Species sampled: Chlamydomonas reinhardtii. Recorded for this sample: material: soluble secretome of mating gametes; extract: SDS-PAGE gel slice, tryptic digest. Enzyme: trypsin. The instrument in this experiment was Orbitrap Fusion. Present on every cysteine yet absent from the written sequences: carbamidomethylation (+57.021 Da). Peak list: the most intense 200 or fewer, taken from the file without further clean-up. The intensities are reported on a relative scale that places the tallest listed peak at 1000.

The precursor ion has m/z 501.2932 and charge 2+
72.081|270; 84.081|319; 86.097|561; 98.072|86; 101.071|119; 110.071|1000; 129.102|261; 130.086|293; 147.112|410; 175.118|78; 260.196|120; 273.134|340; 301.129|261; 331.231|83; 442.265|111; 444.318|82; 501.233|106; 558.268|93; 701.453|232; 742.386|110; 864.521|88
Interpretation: HYSAVLALK (0.99)
Modifications: none; Bonds covered: 6 of 8; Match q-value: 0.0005; Organism: Chlamydomonas reinhardtii; Residues the ladder does not order: S3-V5
What each peak is:
ion	m/z
imm V	72.08
imm K-NH3	84.08
imm L/I	86.10
imm H	110.07
y1-H2O	129.10
y1-NH3	130.09
y1	147.11
y2	260.20
a2	273.13
b2	301.13
y3	331.23
y4	444.32
b5	558.27
y7	701.45
b7	742.39
y8	864.52